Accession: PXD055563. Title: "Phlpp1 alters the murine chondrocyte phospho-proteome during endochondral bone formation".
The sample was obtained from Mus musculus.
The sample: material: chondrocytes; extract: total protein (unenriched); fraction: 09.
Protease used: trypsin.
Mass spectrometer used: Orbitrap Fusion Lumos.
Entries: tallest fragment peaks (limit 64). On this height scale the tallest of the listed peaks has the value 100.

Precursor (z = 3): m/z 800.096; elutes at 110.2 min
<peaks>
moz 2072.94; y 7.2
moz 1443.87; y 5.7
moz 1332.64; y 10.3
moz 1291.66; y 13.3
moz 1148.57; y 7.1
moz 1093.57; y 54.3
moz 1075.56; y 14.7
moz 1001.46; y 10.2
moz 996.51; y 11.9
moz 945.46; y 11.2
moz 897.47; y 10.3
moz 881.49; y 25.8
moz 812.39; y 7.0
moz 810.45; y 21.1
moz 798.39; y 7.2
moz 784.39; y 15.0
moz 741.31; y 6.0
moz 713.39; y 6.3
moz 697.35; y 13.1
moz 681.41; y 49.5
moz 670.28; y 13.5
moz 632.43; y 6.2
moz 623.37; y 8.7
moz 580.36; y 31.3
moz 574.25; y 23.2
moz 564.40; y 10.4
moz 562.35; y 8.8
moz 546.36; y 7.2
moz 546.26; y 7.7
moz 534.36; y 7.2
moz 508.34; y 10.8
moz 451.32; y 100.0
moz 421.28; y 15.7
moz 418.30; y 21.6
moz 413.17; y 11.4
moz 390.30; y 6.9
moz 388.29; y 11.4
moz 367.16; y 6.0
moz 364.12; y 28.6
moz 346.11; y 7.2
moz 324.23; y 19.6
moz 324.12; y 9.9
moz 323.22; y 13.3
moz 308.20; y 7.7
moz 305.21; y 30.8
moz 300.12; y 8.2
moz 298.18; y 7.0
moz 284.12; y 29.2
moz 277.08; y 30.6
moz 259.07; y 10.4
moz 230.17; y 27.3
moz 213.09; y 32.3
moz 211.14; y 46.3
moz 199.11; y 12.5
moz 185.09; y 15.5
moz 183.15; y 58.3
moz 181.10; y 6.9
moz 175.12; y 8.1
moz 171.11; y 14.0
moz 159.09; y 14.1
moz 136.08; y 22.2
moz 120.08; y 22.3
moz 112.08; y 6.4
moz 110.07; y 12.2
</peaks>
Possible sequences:
1. M[Oxidation]ESPIPILPLPTPDAETEK[TMTpro] | 0.99
Elemental formula: C101[13C]7H177N21[15N]2O35S
Explained intensity: 70%
Backbone bonds with an ion: 13 of 18
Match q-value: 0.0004
Residues whose order the peaks leave open: M1-E2, P4-I5, P6-I7, P9-L10, P11-T12
Peak assignments: y1 (451.32), y2 (580.36), y3 (681.41), y4 (810.45), y5 (881.49), y6 (996.51), y7 (1093.57), y9 (1291.66), b2 (277.08), b3 (364.12), b5 (574.25), b7 (784.39), b8 (897.47), y2-18 (562.35), y7-18 (1075.56), b2-64 (213.09), b2-18 (259.07), b3-64 (300.12), b3-18 (346.11), a5 (546.26), internal PT-28 (171.11), internal PT-18 (181.10), internal PI-28 (183.15), internal SP (185.09), internal PT (199.11), internal PI (211.14), internal PDA (284.12), internal SPI (298.18), internal PIP (308.20), internal IPI (324.23), internal PDAE (413.17), internal PIPI (421.28), internal PIPIL (534.36), tag ion (305.21)